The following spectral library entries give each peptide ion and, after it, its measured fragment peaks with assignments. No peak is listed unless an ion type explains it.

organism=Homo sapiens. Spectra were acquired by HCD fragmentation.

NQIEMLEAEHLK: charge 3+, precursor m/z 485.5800
110.072 14 imm(H)
129.103 17 y(1)-H2O
130.087 12 y(1)-NH3
147.113 21 y(1)
215.140 30 int IE-CO
226.083 31 b(2)-NH3
233.096 19 int EM-CO
243.109 58 b(2)
243.135 50 int IE
251.152 13 int HL
260.197 14 y(2)
261.092 12 int EM
299.172 11 y(5)^2
338.147 17 int AEH
354.688 28 y(6)-H2O^2
356.198 18 b(3)
374.178 14 int IEM
397.257 26 y(3)
420.234 32 y(7)^2
451.232 7 int AEHL
467.192 14 int EAEH
468.206 19 b(4)-NH3
526.300 23 y(4)
541.274 55 y(9)-H2O^2
550.278 15 y(9)^2
597.338 84 y(5)
616.278 14 b(5)
708.370 27 y(6)-H2O
726.380 100 y(6)
839.463 58 y(7)
970.506 34 y(8)
1099.557 12 y(9)
Chance of being right: 90%